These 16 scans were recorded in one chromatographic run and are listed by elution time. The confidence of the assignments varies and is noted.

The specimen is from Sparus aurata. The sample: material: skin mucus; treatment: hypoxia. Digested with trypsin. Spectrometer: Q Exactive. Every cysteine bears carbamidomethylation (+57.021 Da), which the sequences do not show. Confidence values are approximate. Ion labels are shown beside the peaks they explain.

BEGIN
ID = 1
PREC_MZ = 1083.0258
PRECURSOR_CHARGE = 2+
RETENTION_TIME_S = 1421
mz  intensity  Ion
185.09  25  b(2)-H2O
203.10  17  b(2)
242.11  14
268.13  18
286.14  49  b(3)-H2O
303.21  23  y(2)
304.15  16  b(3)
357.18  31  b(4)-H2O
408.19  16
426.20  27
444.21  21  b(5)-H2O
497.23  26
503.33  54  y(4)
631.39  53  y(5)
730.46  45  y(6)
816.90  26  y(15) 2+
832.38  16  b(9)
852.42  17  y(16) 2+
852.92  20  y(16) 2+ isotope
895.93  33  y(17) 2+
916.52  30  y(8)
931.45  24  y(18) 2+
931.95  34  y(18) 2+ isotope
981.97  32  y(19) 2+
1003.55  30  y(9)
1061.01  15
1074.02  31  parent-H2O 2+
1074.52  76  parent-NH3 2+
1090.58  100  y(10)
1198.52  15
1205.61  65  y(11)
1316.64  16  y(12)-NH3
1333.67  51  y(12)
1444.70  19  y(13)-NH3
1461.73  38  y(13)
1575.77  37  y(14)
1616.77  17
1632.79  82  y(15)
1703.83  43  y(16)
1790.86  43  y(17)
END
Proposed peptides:
1. TTTASAGNQQDSSGEVQSLRK (99%)
Matched intensity: 89%; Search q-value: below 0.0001; Protein's organism: Sparus aurata; Residues whose order the peaks leave open: G14-E15, S18-L19, R20-K21

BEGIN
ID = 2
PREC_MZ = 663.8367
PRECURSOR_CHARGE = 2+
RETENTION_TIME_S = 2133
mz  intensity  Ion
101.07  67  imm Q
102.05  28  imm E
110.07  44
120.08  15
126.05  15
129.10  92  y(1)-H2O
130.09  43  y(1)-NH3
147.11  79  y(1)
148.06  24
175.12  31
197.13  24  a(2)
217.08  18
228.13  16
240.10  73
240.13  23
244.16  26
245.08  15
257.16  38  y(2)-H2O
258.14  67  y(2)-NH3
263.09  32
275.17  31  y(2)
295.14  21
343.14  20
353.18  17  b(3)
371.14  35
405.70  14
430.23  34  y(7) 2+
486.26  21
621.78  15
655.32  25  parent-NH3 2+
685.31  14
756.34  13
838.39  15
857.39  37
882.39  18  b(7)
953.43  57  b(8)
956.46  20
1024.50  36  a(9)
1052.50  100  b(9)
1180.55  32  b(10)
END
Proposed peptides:
1. (pyro)-QLQDEREAVQK (98%)
Matched intensity: 59%; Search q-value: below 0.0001; Residues whose order the peaks leave open: Q1-Q3, E5-E7

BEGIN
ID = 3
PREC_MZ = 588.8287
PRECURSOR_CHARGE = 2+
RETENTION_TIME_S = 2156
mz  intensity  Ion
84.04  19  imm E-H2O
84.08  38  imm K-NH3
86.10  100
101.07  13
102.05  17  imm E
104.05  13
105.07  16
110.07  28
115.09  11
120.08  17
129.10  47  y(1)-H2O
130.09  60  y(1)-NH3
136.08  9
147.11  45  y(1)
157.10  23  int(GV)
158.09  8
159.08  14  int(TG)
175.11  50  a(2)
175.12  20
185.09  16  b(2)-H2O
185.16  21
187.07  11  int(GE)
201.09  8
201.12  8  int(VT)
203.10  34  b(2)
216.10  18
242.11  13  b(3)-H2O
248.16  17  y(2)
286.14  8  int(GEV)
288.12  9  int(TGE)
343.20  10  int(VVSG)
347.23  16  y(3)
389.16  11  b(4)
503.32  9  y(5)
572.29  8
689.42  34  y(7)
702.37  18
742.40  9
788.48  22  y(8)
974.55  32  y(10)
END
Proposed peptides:
1. TTGEVVSGVVTK (99%)
Matched intensity: 64%; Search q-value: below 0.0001; Protein's organism: Sparus aurata; Residues whose order the peaks leave open: G3-E4, V6-S7, G8-V9

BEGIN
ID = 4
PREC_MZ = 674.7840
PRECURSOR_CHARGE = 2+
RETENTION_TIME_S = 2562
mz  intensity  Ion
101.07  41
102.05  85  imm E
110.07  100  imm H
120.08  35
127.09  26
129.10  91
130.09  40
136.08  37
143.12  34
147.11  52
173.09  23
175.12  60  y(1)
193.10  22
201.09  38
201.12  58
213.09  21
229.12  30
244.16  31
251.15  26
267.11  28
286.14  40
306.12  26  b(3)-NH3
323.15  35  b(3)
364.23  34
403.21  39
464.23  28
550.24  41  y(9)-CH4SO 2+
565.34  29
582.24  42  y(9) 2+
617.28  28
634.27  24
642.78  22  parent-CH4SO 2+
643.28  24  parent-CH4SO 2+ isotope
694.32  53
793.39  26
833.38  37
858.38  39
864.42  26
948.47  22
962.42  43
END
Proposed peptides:
1. ANHEEDLM(ox)SMR (55%)
2. ANHEEDLMSM(ox)R (35%)
Protein's organism: Sparus aurata

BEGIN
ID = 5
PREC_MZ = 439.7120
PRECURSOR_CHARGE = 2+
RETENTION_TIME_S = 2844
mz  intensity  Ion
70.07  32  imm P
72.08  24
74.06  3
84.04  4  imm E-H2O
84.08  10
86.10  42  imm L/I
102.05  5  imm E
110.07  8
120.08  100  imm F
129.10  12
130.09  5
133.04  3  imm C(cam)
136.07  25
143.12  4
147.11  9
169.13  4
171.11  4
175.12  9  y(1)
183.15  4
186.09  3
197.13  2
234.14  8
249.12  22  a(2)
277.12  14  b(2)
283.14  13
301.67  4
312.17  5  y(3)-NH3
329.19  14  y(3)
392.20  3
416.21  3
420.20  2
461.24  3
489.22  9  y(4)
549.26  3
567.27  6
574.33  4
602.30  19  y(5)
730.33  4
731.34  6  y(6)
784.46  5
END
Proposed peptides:
1. FELCPGR (99%)
Matched intensity: 62%; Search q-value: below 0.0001; Protein's organism: Sparus aurata; Residues whose order the peaks leave open: P5-G6

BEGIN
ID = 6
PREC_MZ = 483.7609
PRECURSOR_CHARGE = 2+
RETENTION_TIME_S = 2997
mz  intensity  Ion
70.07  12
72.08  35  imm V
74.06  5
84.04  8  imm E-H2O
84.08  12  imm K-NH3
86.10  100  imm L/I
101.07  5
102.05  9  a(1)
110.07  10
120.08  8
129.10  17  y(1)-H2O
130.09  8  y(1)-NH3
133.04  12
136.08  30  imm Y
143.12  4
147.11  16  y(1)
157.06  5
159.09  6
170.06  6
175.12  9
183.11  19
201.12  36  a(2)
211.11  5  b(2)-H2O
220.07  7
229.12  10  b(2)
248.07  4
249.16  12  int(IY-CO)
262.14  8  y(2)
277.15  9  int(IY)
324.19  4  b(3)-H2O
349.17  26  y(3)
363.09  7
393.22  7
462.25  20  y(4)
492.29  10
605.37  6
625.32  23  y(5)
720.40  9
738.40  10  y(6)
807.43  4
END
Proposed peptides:
1. EVIYLSDK (99%)
Matched intensity: 72%; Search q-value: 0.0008; Protein's organism: Sparus aurata; Residues whose order the peaks leave open: E1-V2

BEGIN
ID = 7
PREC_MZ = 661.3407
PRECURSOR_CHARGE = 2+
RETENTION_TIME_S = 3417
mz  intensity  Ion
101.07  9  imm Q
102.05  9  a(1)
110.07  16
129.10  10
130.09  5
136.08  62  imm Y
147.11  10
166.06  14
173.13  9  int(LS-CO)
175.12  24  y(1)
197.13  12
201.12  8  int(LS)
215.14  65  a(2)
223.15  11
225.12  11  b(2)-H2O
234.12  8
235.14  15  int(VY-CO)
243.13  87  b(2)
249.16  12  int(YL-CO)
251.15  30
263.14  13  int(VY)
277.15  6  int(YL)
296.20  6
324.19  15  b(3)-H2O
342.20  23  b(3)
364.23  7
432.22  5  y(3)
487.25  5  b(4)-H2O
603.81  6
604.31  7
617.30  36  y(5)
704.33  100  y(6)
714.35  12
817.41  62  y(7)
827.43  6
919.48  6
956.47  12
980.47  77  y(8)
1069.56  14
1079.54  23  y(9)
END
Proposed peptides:
1. ELVYLSGQQER (99%)
Matched intensity: 78%; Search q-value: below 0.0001; Protein's organism: Sparus aurata; Residues whose order the peaks leave open: E1-L2, G7-Q8, Q9-E10

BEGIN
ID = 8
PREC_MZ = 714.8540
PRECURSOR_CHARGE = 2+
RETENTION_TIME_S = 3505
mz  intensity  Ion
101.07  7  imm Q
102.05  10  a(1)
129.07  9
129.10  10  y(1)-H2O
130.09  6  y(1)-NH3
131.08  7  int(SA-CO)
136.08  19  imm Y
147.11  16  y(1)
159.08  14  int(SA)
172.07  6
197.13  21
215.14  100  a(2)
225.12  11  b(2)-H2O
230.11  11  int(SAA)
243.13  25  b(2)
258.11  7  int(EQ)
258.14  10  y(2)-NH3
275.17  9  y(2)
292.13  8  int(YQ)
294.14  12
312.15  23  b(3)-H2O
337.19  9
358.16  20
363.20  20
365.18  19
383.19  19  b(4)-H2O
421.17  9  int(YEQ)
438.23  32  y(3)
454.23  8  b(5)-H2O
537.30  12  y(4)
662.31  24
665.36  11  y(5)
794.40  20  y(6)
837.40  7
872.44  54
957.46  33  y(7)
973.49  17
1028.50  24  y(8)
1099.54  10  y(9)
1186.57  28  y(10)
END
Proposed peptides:
1. EISAAYEQVYQK (99%)
Matched intensity: 70%; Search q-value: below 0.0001; Protein's organism: Sparus aurata; Residues whose order the peaks leave open: E1-I2
Likely interfering peptide: IEDVTPIPSDSTR/2 at m/z 715.36, with b(3) 358.16, y(3) 363.20, y(6) 662.31, y(8) 872.44, y(9) 973.49

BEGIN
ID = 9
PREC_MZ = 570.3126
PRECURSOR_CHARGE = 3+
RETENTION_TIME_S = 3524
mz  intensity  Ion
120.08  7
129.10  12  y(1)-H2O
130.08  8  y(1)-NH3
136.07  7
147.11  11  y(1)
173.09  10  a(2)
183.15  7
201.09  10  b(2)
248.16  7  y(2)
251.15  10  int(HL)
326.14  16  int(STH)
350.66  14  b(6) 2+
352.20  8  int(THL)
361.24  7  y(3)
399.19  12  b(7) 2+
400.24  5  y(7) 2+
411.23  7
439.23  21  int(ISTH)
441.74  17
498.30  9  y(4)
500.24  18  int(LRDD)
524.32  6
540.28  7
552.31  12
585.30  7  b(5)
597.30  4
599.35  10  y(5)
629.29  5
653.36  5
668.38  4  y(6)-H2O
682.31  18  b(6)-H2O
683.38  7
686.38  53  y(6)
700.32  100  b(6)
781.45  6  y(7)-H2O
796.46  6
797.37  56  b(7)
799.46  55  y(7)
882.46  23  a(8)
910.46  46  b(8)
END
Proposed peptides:
1. AELRDDPIISTHLTK (99%)
Matched intensity: 85%; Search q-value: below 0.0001; Protein's organism: Sparus aurata; Residues whose order the peaks leave open: A1-E2, L3-D5

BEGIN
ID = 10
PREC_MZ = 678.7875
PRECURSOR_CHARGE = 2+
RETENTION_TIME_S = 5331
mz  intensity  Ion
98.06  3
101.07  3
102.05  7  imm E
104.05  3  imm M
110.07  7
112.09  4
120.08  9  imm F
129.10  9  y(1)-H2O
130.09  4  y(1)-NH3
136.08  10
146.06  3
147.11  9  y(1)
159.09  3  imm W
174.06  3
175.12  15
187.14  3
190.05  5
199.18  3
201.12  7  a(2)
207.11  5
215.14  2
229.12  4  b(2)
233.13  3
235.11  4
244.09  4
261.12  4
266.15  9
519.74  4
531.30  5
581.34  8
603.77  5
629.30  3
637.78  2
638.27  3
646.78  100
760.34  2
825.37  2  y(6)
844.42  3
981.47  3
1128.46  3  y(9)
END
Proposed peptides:
1. VEDGMWEESFK (90%)
Matched intensity: 20%; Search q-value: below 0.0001; Protein's organism: Sparus aurata; Residues whose order the peaks leave open: V1-E2, D3-M5, W6-F10

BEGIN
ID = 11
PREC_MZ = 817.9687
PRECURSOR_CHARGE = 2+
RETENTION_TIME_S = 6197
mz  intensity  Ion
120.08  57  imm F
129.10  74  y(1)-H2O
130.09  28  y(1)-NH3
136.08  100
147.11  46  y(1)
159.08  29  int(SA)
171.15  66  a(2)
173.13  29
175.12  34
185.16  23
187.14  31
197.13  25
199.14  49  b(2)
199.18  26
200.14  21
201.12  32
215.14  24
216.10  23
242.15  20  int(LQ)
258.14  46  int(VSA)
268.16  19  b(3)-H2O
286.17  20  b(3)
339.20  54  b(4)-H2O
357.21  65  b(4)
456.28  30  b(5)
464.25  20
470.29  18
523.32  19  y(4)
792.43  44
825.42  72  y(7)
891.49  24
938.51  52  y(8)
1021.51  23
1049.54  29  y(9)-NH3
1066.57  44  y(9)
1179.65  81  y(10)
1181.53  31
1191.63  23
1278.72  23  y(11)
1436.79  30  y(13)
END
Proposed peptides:
1. VVSAVLQLGNMTFKK (99%)
Matched intensity: 63%; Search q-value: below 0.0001; Protein's organism: Sparus aurata; Residues whose order the peaks leave open: G9-M11, T12-K14

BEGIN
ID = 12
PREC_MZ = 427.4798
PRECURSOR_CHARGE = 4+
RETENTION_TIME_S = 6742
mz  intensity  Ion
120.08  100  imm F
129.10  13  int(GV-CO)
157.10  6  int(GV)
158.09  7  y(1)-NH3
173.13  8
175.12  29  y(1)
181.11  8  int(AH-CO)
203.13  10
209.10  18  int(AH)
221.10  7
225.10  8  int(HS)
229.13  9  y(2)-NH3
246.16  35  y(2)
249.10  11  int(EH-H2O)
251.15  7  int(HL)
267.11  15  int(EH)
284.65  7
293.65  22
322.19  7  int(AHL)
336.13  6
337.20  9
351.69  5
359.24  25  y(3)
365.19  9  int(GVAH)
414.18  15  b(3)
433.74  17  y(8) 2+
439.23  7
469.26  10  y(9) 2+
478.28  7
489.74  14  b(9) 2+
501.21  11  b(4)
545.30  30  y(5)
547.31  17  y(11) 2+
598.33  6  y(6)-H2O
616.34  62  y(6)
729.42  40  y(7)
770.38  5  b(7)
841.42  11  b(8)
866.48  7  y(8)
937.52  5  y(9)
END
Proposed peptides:
1. FEHSIGVAHLAGELAR (99%)
Matched intensity: 86%; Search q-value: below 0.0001; Residues whose order the peaks leave open: F1-H3, G6-V7, G12-E13

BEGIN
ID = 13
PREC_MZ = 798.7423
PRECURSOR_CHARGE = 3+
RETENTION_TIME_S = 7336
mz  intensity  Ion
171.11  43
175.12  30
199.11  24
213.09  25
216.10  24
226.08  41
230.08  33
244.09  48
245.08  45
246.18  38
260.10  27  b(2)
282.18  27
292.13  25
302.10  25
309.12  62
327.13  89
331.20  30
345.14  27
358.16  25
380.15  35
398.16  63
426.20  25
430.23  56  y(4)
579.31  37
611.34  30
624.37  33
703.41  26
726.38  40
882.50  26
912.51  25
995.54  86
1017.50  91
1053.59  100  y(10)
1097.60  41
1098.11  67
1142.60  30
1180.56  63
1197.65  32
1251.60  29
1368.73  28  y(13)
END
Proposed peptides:
1. VCDDAAPALLTDVPLGDLKPGEK (60%)
Likely interfering peptide: ENTAYYQFFADVK/2 at m/z 798.37, with b(2) 244.09, y(2) 246.18, b(3) 345.14, y(5) 579.31, y(6) 726.38, y(8) 1017.50, y(9) 1180.56, y(10) 1251.60

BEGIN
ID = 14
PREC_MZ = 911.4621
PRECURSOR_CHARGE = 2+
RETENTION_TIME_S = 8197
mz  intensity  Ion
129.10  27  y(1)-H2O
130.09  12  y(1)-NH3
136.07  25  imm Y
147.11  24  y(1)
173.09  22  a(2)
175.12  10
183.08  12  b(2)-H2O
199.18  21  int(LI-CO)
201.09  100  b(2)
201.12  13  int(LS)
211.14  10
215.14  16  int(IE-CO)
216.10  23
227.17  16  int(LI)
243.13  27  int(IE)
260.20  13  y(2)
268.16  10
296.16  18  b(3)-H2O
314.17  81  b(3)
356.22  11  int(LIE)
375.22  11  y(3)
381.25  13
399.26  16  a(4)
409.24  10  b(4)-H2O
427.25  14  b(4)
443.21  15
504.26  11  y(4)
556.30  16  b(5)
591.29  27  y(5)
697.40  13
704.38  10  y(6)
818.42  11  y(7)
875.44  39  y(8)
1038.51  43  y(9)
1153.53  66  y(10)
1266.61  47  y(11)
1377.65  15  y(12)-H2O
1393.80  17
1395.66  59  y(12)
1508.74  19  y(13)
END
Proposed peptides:
1. EALIEIDYGNLSEDLK (99%)
Matched intensity: 89%; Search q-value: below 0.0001; Protein's organism: Sparus aurata; Residues whose order the peaks leave open: E1-A2

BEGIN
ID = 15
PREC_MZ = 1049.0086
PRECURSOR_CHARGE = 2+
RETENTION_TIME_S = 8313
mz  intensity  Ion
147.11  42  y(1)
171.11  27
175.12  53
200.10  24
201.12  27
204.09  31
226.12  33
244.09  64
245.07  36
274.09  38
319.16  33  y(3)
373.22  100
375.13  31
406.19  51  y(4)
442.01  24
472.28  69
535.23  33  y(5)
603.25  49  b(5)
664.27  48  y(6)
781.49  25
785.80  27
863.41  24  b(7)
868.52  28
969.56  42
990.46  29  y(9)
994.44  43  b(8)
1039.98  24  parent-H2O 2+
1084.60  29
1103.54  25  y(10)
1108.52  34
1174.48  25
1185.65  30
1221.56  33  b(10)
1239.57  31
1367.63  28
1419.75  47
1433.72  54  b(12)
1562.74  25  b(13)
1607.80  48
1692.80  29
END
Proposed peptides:
1. MAREDFIMLNLVEESGDK (90%)
Matched intensity: 34%; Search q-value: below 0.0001; Protein's organism: Sparus aurata; Residues whose order the peaks leave open: M1-D5, F6-I7, L11-V12, G16-D17

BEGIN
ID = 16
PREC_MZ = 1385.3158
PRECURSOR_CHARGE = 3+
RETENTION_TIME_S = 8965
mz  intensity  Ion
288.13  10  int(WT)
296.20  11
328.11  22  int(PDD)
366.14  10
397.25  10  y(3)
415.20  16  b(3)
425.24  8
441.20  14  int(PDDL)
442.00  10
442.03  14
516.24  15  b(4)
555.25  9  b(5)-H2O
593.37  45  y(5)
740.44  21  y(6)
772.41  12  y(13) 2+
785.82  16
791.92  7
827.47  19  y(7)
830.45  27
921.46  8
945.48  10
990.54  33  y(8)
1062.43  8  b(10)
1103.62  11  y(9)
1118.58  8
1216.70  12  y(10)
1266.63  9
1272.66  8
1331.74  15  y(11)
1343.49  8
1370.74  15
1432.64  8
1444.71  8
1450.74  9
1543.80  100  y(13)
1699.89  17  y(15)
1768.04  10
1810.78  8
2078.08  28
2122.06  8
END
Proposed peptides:
1. DIWTGTSEGDFVSMGVYSTGNSYGVPDDLIYSFPVHIK (90%)
Matched intensity: 61%; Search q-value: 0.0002; Protein's organism: Sparus aurata; Residues whose order the peaks leave open: D1-W3, G5-D10, F11-Y23, G24-V25, P26-D27, P34-V35, H36-K38